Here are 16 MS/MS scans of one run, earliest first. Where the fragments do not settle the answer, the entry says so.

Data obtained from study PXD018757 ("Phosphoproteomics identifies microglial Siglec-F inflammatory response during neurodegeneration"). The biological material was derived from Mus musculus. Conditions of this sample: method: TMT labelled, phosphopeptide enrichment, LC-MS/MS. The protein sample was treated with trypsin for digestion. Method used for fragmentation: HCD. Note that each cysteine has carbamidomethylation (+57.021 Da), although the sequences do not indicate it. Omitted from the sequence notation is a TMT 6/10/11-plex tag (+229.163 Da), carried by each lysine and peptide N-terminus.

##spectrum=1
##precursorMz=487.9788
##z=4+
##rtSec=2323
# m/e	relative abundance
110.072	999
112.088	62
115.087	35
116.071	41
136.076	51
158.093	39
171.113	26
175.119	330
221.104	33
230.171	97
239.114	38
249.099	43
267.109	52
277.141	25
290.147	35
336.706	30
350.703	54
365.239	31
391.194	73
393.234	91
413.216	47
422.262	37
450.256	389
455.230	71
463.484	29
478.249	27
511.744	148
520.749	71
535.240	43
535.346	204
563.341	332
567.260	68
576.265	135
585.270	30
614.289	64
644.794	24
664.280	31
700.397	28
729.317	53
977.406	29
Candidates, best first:
1. YGLHEHRDGS[Phospho]PTDR (95%)
Calculated mass: 1947.8791 Da
Explained intensity: 87%
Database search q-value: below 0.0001
Annotation:
y1: 175.119
y2: 290.147
y3: 391.194
b1: 393.234
b2: 450.256
b3: 563.341
b4: 700.397
b4++: 350.703
b8+++: 413.216
y1-NH3: 158.093
y6-H3PO4: 614.289
y7-H3PO4: 729.317
y9-H3PO4++: 511.744
y10-H3PO4++: 576.265
y11-H3PO4++: 644.794
a1: 365.239
a2: 422.262
a3: 535.346
precursor-H3PO4++++: 463.484
internal GL: 171.113
internal HE-CO: 239.114
internal HE-H2O: 249.099
internal HE: 267.109
imm(H): 110.072
imm(R-NH3): 112.088
imm(Y): 136.076
intact tag: 230.171

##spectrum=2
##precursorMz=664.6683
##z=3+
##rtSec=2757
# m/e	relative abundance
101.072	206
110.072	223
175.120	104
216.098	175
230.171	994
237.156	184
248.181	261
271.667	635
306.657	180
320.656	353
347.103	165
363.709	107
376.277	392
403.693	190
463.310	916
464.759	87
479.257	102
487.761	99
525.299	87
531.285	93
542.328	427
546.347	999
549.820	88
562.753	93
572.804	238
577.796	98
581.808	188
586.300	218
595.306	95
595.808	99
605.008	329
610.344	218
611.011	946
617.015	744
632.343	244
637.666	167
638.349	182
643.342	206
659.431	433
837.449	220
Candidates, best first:
1. SRS[Phospho]PSTESQLM[Oxidation]SK (98%)
Calculated mass: 1990.9801 Da
Explained intensity: 53%
Annotation:
y1: 376.277
y2: 463.310
y3: 610.344
b2++: 237.156
b3++: 320.656
y3-CH4SO: 546.347
y4-CH4SO: 659.431
b3-H3PO4: 542.328
b3-H3PO4++: 271.667
b5-H3PO4++: 363.709
b5-H2O++: 403.693
b9-H3PO4++: 586.300
imm(Q): 101.072
intact tag: 230.171

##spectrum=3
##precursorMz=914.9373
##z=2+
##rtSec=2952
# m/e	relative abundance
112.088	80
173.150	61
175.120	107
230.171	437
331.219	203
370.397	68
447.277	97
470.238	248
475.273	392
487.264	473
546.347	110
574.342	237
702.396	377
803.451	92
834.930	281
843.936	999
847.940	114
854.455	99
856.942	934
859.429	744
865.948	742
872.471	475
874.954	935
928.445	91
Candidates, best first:
1. TGSVQTS[Phospho]PSSTPGTGR (98%)
Calculated mass: 1827.8567 Da
Explained intensity: 58%
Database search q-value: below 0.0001
Annotation:
y1: 175.120
y5: 487.264
y9: 859.429
b1: 331.219
b3: 475.273
b4: 574.342
b5: 702.396
b6: 803.451
y5-NH3: 470.238
y10-H3PO4: 928.445
b7-H3PO4: 872.471
a3: 447.277
a4: 546.347
precursor-H3PO4++: 865.948
imm(R-NH3): 112.088
intact tag: 230.171

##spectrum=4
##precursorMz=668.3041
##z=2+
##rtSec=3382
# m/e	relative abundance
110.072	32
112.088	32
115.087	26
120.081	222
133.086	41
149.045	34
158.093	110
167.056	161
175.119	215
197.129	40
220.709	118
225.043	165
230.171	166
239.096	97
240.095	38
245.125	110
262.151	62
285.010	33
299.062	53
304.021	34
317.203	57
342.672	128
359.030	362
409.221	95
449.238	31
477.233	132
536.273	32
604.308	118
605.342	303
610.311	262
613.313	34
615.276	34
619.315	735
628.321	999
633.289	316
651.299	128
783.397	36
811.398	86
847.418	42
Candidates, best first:
1. SCSS[Phospho]PVFSR (85%)
2. SCS[Phospho]SPVFSR (15%)
Calculated mass: 1334.5893 Da
Explained intensity: 46%
Annotation (top candidate):
y1: 175.119
y2: 262.151
y3: 409.221
y5: 605.342
b1: 317.203
b2: 477.233
y1-NH3: 158.093
y2-NH3: 245.125
b4-H3PO4: 633.289
a2: 449.238
a3: 536.273
precursor-H3PO4++: 619.315
internal PV: 197.129
imm(R-NH3): 112.088
imm(F): 120.081
intact tag: 230.171

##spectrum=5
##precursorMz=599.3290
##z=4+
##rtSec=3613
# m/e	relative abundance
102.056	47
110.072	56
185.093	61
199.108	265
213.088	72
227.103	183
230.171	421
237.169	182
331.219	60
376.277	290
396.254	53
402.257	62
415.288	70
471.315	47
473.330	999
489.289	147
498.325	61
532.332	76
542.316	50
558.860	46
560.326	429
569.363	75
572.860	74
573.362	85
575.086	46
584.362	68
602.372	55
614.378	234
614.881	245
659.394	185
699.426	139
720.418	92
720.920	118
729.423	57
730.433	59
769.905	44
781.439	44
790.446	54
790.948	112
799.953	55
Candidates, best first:
1. TASAVAGKT[Phospho]PDASPEPK (85%)
2. TASAVAGKTPDAS[Phospho]PEPK (10%)
Calculated mass: 2393.2812 Da
Explained intensity: 86%
Annotation (top candidate):
y1: 376.277
y2: 473.330
y2++: 237.169
y3: 602.372
y4: 699.426
b1: 331.219
b2: 402.257
b3: 489.289
b4: 560.326
b5: 659.394
b6: 730.433
b8++: 572.860
y3-H2O: 584.362
b4-H2O: 542.316
b9-H3PO4++: 614.378
b11-H3PO4++: 720.418
a4: 532.332
internal SP: 185.093
internal PE-CO: 199.108
internal PD: 213.088
internal PE: 227.103
internal GK: 415.288
imm(E): 102.056
intact tag: 230.171
b8++ M+1: 573.362
b9-H3PO4++ M+1: 614.881
b11-H3PO4++ M+1: 720.920

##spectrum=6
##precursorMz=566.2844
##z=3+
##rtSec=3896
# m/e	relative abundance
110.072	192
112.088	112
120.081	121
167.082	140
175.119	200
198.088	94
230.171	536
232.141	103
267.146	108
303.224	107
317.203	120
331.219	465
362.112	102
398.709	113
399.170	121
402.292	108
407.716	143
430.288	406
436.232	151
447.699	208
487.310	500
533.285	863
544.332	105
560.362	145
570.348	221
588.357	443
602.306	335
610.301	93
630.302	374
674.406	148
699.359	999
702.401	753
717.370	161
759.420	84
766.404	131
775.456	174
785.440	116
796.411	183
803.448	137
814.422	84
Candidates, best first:
1. TVGTNTPPS[Phospho]PGFGR (99%)
Calculated mass: 1695.8184 Da
Explained intensity: 82%
Annotation:
y1: 175.119
y2: 232.141
y4: 436.232
y5: 533.285
y5++: 267.146
y7++: 399.170
y8++: 447.699
b1: 331.219
b2: 430.288
b3: 487.310
b4: 588.357
b5: 702.401
b6: 803.448
y6-H3PO4: 602.306
y7-H3PO4: 699.359
y8-H3PO4: 796.411
y8-H3PO4++: 398.709
b4-H2O: 570.348
b6-H2O: 785.440
a1: 303.224
a2: 402.292
a4: 560.362
a5: 674.406
a6: 775.456
internal PPS[Phospho]: 362.112
imm(R-NH3): 112.088
imm(F): 120.081
intact tag: 230.171

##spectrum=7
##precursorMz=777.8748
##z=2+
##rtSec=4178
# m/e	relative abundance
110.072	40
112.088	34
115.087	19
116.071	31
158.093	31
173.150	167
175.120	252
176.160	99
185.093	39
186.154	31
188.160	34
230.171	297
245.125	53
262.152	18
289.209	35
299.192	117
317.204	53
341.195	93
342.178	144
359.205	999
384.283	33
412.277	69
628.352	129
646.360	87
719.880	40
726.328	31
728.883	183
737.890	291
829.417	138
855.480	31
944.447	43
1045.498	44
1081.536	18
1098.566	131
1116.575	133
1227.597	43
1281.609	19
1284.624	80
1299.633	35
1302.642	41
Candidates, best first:
1. S[Phospho]LTDLNQDPSR (95%)
Calculated mass: 1553.7290 Da
Explained intensity: 66%
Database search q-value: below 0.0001
Annotation:
y1: 175.120
y2: 262.152
y3: 359.205
y7: 829.417
y8: 944.447
y9: 1045.498
b4: 726.328
y1-NH3: 158.093
y2-NH3: 245.125
y3-H2O: 341.195
y3-NH3: 342.178
b2-H3PO4: 412.277
b4-H3PO4: 628.352
b6-H3PO4: 855.480
b8-H3PO4: 1098.566
precursor-H3PO4++: 728.883
internal PS: 185.093
imm(R-NH3): 112.088
intact tag: 230.171

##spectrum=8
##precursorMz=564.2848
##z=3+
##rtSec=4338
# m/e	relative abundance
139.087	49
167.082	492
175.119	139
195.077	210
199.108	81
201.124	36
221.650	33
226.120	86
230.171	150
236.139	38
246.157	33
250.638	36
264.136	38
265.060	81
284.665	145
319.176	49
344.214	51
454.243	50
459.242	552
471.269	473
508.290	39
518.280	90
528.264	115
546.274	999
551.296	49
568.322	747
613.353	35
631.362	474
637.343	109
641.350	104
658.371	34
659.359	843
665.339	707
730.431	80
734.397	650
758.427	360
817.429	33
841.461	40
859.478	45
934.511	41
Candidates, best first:
1. NDSIVTPS[Phospho]PPQAR (99%)
Calculated mass: 1689.8290 Da
Explained intensity: 80%
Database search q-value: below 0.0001
Annotation:
y1: 175.119
y2: 246.157
y4: 471.269
y4++: 236.139
y5: 568.322
y5++: 284.665
b1: 344.214
b2: 459.242
b3: 546.274
b4: 659.359
b5: 758.427
b6: 859.478
y4-NH3: 454.243
y5-NH3: 551.296
y6-H3PO4: 637.343
y6-H3PO4++: 319.176
y7-H3PO4: 734.397
y9-H3PO4: 934.511
b3-H2O: 528.264
b4-H2O: 641.350
b6-H2O: 841.461
a3: 518.280
a4: 631.362
a5: 730.431
internal TP: 199.108
internal SI: 201.124
internal PQ: 226.120
internal PS[Phospho]: 265.060
intact tag: 230.171

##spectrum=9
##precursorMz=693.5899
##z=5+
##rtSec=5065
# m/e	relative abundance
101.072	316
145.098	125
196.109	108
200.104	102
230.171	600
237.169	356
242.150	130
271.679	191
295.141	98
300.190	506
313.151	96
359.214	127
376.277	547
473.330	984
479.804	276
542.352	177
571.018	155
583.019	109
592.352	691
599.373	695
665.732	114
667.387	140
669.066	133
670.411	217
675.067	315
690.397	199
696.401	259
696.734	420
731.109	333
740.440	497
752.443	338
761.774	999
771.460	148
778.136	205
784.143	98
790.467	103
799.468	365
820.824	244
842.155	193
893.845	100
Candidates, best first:
1. ELEKPM[Oxidation]QSKPQSPVIQATAGS[Phospho]PK (99%)
Calculated mass: 3462.8969 Da
Explained intensity: 73%
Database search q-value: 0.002
Annotation:
y1: 376.277
y2: 473.330
y2++: 237.169
b1: 359.214
b4++: 479.804
b9+++: 592.352
b11+++: 667.387
b12+++: 696.401
b14+++: 761.774
b15+++: 799.468
b16+++: 842.155
y3-H3PO4: 542.352
y3-H3PO4++: 271.679
y4-H3PO4: 599.373
y4-H3PO4++: 300.190
y5-H3PO4: 670.411
y6-H3PO4: 771.460
internal QA: 200.104
internal IQ: 242.150
internal PQS-H2O: 295.141
internal PQS: 313.151
imm(Q): 101.072
intact tag: 230.171
b12+++ M+1: 696.734

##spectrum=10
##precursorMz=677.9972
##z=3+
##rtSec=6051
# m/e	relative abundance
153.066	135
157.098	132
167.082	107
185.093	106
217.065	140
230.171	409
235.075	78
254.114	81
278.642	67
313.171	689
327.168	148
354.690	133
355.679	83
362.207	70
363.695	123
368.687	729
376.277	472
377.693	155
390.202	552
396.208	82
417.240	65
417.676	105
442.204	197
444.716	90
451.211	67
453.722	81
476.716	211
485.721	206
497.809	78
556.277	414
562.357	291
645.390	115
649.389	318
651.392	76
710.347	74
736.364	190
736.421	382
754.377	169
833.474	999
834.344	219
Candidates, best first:
1. CPS[Phospho]PTM[Oxidation]SLPSSWK (99%)
Calculated mass: 2030.9612 Da
Explained intensity: 56%
Annotation:
y1: 376.277
y2: 562.357
y3: 649.389
y4: 736.421
y5: 833.474
y5++: 417.240
b1: 390.202
b3-H3PO4: 556.277
b5-H3PO4: 754.377
b5-H2O: 834.344
a1: 362.207
internal PS-CO: 157.098
internal PS-H2O: 167.082
internal PS: 185.093
internal M[Oxidation]S-H2O: 217.065
internal M[Oxidation]S: 235.075
intact tag: 230.171

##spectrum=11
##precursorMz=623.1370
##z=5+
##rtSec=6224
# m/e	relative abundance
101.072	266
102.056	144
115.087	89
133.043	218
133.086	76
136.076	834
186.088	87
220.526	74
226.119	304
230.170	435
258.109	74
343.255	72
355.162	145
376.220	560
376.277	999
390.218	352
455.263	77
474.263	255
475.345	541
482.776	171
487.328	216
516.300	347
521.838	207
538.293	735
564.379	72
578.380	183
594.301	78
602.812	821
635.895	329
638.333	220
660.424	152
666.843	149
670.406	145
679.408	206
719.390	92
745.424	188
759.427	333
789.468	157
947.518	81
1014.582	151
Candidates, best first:
1. ISSVKS[Phospho]LDSCPSQGLPQEGQVK (65%)
2. ISS[Phospho]VKSLDSCPSQGLPQEGQVK (15%)
3. IS[Phospho]SVKSLDSCPSQGLPQEGQVK (15%)
Annotation (top candidate):
y1: 376.277
y2: 475.345
y4: 660.424
y5: 789.468
y7: 1014.582
b1: 343.255
b5++: 487.328
b6-H3PO4++: 521.838
b7-H3PO4++: 578.380
b8-H3PO4++: 635.895
b9-H3PO4++: 679.408
b9-H2O++: 719.390
b10-H3PO4++: 759.427
internal PQE: 355.162
imm(Q): 101.072
imm(E): 102.056
imm(C(cam)): 133.043
intact tag: 230.170

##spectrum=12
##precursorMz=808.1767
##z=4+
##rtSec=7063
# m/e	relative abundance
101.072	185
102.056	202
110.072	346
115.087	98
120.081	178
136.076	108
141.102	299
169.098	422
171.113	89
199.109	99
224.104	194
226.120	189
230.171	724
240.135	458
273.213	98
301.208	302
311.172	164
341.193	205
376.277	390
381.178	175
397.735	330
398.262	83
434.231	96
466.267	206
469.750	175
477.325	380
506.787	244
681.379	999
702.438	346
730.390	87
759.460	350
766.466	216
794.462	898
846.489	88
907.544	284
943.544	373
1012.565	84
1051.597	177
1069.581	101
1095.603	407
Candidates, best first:
1. APPEGLLGSPAAASGESALLTS[Phospho]PSGPQTK (85%)
2. other (15%)
Calculated mass: 3228.6685 Da
Explained intensity: 76%
Annotation:
y1: 376.277
y2: 477.325
y4: 702.438
y5: 759.460
y6: 846.489
y7: 943.544
b1: 301.208
b2: 398.262
b5: 681.379
b6: 794.462
b7: 907.544
b9: 1051.597
y8-H3PO4: 1012.565
y8-H3PO4++: 506.787
a1: 273.213
a6: 766.466
internal PA-CO: 141.102
internal PA: 169.098
internal GL: 171.113
internal PQ: 226.120
internal PAA: 240.135
internal PAAA: 311.172
internal PPEG: 381.178
imm(Q): 101.072
imm(E): 102.056
intact tag: 230.171

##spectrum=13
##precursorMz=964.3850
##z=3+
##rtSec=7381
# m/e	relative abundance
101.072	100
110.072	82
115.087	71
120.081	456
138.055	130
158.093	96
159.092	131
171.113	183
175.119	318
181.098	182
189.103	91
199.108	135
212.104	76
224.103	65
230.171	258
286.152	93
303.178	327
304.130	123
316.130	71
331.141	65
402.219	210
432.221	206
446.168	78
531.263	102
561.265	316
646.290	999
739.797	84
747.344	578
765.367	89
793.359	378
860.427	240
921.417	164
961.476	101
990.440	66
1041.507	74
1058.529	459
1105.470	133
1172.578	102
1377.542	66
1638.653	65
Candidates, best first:
1. GDEDFQS[Phospho]DSDS[Phospho]FNPTLWEEQR (40%)
2. GDEDFQS[Phospho]DS[Phospho]DSFNPTLWEEQR (40%)
3. GDEDFQSDS[Phospho]DS[Phospho]FNPTLWEEQR (20%)
Annotation (top candidate):
y1: 175.119
y2: 303.178
y3: 432.221
y4: 561.265
y5: 747.344
y6: 860.427
y7: 961.476
y8: 1058.529
y9: 1172.578
b2: 402.219
b3: 531.263
b4: 646.290
b5: 793.359
b6: 921.417
y1-NH3: 158.093
y2-NH3: 286.152
y8-NH3: 1041.507
b7-H3PO4: 990.440
b8-H3PO4: 1105.470
a5: 765.367
internal PT-CO: 171.113
internal PT-H2O: 181.098
internal PT: 199.108
internal NP: 212.104
internal WE: 316.130
imm(Q): 101.072
imm(F): 120.081
imm(W): 159.092
intact tag: 230.171

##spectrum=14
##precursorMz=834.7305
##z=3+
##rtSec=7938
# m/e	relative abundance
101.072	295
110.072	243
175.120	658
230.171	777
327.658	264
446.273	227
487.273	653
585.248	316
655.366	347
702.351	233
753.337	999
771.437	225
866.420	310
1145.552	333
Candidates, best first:
1. TSS[Phospho]PAIQNSVEDELEM[Oxidation]ATVR (55%)
2. TS[Phospho]SPAIQNSVEDELEM[Oxidation]ATVR (25%)
3. T[Phospho]SSPAIQNSVEDELEM[Oxidation]ATVR (5%)
Annotation (top candidate):
y1: 175.120
y4: 446.273
b3: 585.248
b5: 753.337
b6: 866.420
y7-CH4SO: 771.437
b3-H3PO4: 487.273
b5-H3PO4: 655.366
imm(Q): 101.072
intact tag: 230.171

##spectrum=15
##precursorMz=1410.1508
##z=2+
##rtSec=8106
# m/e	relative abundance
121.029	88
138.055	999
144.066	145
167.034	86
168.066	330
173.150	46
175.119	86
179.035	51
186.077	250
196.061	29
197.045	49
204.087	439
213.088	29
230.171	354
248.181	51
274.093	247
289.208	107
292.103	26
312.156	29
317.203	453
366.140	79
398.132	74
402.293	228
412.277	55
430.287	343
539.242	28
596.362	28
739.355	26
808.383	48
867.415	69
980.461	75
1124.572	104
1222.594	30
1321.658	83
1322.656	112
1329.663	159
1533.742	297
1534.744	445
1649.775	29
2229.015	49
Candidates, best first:
1. SLPS[Phospho]NGELDPDVLESM[Oxidation]ASLGCFR (90%)
Calculated mass: 2818.2758 Da
Explained intensity: 47%
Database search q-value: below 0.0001
Annotation:
y1: 175.119
y4: 539.242
y6: 739.355
b1: 317.203
b2: 430.287
b5: 808.383
y9-CH4SO: 980.461
y11-CH4SO: 1222.594
y12-CH4SO: 1321.658
y14-CH4SO: 1533.742
b2-H2O: 412.277
b4-H3PO4: 596.362
b9-H3PO4: 1124.572
a1: 289.208
a2: 402.293
internal PDV: 312.156
intact tag: 230.171
y12-CH4SO M+1: 1322.656
y14-CH4SO M+1: 1534.744

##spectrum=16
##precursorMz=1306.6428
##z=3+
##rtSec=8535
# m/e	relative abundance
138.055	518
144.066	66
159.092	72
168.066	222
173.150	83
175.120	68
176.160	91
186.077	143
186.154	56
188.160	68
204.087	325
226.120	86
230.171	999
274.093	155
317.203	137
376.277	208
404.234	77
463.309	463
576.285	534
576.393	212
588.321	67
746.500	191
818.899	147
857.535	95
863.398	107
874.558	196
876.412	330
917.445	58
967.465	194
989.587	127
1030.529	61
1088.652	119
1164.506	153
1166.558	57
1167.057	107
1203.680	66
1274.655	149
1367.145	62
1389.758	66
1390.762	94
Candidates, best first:
1. SSGDGTEWDKDDLS[Phospho]PTAEVWDVDQGLISK (98%)
Calculated mass: 3916.8864 Da
Explained intensity: 69%
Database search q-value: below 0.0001
Annotation:
y1: 376.277
y2: 463.309
y3: 576.393
y5: 746.500
y6: 874.558
y7: 989.587
y8: 1088.652
y9: 1203.680
y10: 1389.758
b1: 317.203
b2: 404.234
b4: 576.285
b7: 863.398
b9: 1164.506
b11++: 818.899
b12++: 876.412
y6-NH3: 857.535
b14-H3PO4++: 967.465
b18-H3PO4++: 1166.558
internal DKD: 588.321
imm(W): 159.092
intact tag: 230.171
b18-H3PO4++ M+1: 1167.057
y10 M+1: 1390.762